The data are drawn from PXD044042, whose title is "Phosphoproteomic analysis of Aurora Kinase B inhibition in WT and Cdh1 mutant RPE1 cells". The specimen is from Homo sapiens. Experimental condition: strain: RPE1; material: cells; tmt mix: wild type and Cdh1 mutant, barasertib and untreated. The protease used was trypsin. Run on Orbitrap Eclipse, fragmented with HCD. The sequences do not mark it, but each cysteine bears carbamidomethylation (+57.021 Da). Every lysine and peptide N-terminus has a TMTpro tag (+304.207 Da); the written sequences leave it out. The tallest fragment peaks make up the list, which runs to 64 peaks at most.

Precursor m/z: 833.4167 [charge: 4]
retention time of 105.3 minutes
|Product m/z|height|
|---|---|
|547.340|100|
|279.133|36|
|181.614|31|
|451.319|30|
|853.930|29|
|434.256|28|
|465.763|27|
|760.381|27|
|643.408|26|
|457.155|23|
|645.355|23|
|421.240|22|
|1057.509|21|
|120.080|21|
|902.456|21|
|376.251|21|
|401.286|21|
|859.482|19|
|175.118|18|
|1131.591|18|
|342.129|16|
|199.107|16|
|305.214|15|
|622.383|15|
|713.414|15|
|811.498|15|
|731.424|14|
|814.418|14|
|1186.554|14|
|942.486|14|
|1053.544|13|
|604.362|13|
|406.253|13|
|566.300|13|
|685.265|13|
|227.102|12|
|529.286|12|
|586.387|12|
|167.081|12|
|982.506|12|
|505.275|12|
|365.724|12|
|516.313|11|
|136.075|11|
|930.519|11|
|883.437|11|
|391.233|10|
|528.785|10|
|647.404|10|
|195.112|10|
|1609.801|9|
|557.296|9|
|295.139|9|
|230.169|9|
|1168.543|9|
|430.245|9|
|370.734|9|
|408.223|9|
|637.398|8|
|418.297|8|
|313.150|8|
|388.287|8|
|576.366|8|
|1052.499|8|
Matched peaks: [(175.118, "y_1"), (295.139, "int(PSQ-18)"), (305.214, "cleaved tag"), (313.150, "int(PSQ)"), (391.233, "int(PPPV)"), (401.286, "y_3"), (408.223, "int(PPVN)"), (434.256, "b_1"), (505.275, "int(PPPVN)"), (516.313, "y_4"), (547.340, "b_2"), (645.355, "y_5"), (713.414, "b_4-18"), (731.424, "b_4"), (760.381, "y_6"), (853.930, "y_15-98(2+)"), (859.482, "b_5"), (902.456, "y_16-98(2+)"), (930.519, "b_6"), (942.486, "y_8-98"), (1057.509, "y_9-98"), (1131.591, "b_9"), (1186.554, "y_10-98"), (1609.801, "y_14-98")]
Ranking:
- ELPSQASGGLANPPPVNLEDS(+79.97)LDEDLIR: very high
PTMs: phosphorylation on S21 | Calculated monoisotopic mass: 3329.6353 Da | Precursor error: +0.7 ppm | Cleavages seen: 11 of 27 | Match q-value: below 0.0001 | Protein match: Ubinuclein-1 (UBN1, Q9NPG3) | Precursor neutral mass: 3329.638 Da